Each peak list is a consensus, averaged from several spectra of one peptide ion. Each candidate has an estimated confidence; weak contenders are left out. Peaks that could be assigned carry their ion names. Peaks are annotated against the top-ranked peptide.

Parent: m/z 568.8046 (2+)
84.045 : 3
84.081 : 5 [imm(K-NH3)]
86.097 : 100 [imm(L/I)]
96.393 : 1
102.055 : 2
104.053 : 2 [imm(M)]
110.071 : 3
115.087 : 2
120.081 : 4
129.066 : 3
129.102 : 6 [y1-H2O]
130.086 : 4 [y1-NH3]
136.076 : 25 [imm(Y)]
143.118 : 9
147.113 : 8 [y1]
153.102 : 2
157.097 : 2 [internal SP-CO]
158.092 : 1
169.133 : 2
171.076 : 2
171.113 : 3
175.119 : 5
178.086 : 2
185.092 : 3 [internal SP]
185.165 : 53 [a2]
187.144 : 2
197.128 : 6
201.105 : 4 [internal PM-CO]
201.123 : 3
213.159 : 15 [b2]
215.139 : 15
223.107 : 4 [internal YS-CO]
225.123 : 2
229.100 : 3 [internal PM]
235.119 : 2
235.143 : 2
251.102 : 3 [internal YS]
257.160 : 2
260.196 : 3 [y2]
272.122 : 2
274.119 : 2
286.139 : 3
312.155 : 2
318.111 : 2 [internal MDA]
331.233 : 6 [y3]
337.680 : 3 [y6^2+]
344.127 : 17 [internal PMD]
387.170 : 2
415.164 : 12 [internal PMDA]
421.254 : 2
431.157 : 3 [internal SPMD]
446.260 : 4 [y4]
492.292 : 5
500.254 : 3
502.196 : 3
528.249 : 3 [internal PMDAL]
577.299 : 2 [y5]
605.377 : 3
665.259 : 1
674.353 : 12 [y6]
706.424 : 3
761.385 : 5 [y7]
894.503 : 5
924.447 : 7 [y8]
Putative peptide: IVYSPMDALK
How sure: very strong, 99%
Calculated mass: 1135.5947 Da; Intensity explained: 73%; Cleavages seen: 8 of 9; Protein: Hydrogenase maturation factor HypD (hypD, P24192); Protein positions: 121-130; Protein's organism: Escherichia coli; Order taken from the database: I1-V2

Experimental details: Taxon: Escherichia coli. Fragmentation method: HCD.